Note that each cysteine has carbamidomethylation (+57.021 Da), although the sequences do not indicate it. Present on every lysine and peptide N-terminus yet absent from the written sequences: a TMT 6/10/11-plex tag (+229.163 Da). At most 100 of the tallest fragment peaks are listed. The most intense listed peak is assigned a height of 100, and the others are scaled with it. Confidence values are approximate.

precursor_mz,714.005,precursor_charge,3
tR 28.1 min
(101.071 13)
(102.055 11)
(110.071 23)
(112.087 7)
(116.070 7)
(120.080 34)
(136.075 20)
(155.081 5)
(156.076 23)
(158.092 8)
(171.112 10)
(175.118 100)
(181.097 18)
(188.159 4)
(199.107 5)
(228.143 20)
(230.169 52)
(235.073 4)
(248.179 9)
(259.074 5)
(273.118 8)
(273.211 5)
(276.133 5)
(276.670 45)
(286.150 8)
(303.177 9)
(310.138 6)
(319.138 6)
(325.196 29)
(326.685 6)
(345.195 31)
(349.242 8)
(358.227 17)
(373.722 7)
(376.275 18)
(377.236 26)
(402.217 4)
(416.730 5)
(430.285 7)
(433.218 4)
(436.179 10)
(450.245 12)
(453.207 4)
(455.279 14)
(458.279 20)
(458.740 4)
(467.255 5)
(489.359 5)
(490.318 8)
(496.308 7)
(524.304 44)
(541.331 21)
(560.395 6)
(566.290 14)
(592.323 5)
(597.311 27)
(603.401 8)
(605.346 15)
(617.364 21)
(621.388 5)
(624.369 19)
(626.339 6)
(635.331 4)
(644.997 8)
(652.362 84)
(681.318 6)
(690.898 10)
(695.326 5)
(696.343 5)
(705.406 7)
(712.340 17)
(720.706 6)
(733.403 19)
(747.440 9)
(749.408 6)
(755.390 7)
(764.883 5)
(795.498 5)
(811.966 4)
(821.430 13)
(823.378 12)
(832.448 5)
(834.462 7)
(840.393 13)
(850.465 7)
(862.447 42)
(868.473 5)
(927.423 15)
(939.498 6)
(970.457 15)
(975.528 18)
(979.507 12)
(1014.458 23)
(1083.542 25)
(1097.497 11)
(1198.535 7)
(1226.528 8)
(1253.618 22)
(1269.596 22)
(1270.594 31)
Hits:
1) FFQPTEM[Oxidation]SSQDFFQR (99%)
Modified residues: oxidation on M7 | Elemental formula: C94[13C]4H139N22[15N]O29S | Intensity explained: 41% | Backbone bonds with an ion: 14 of 14 | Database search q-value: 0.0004 | Order taken from the database: none
What each peak is: y1 = 175.12; y2 = 303.18; y3 = 450.25; y4 = 597.31; y5 = 712.34; y6 = 840.39; y7 = 927.42; y8 = 1014.46; b1 = 377.24; b2 = 524.30; b3 = 652.36; b4 = 749.41; b5 = 850.47; b6 = 979.51; y1-NH3 = 158.09; y2-NH3 = 286.15; y3-NH3 = 433.22; y6-NH3 = 823.38; y9-CH4SO = 1097.50; b3-NH3 = 635.33; b5-H2O = 832.45; a1 = 349.24; a2 = 496.31; a3 = 624.37; immonium Q = 101.07; immonium E = 102.06; immonium R-NH3 = 112.09; immonium F = 120.08; intact tag = 230.17
Looks chimeric with: DIFQEIYDR (2+), giving y3 = 453.21; b2 = 458.28; y4 = 566.29; b3 = 605.35; b4 = 733.40; b5 = 862.45; y7 = 970.46; b6 = 975.53; y8 = 1083.54; b8 = 1253.62

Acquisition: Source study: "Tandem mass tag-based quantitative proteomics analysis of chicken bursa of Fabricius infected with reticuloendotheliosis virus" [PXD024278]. The origin of the sample is Gallus gallus. The study examines how reticuloendotheliosis virus infection changes the proteome of the chicken bursa of Fabricius over time. Uninfected control chickens were compared with chickens 7, 14, 21 and 28 days after intraperitoneal infection, three chickens per group, using TMT labelling with all groups pooled in each multiplexed set. Experimental condition: strain: specific-pathogen-free chicken; material: bursa of Fabricius; fraction: 5. The protease here was trypsin. Instrument used: Q Exactive Plus. Fragmentation used: HCD.